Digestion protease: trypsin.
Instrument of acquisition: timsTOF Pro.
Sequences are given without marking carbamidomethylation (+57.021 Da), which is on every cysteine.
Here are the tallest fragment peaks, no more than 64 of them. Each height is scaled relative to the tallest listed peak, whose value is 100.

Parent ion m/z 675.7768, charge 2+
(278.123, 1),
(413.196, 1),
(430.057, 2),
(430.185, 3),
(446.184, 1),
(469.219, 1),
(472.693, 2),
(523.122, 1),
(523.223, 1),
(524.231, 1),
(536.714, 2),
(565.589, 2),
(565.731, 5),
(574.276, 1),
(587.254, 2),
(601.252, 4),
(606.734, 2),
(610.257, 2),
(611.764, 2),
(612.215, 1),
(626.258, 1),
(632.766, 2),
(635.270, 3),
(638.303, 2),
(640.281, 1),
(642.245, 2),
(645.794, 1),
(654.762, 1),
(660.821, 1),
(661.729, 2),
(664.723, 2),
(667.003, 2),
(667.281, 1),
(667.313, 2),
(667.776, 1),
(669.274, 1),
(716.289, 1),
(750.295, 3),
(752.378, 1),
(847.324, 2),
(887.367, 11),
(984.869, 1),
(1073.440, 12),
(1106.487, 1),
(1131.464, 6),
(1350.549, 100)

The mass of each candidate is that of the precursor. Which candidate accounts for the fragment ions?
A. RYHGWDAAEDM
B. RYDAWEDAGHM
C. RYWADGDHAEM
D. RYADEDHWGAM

Option D. Number of matched b and y ions: 1 for A, 1 for B, 1 for C and 7 for D.

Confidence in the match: 0.99
Assigned peaks: y4-18 at 446.184, b9^2 at 565.731, y5 at 601.252, b5 at 635.270, y6 at 716.289, b6 at 750.295, b7 at 887.367, b8 at 1073.440, prec at 1350.549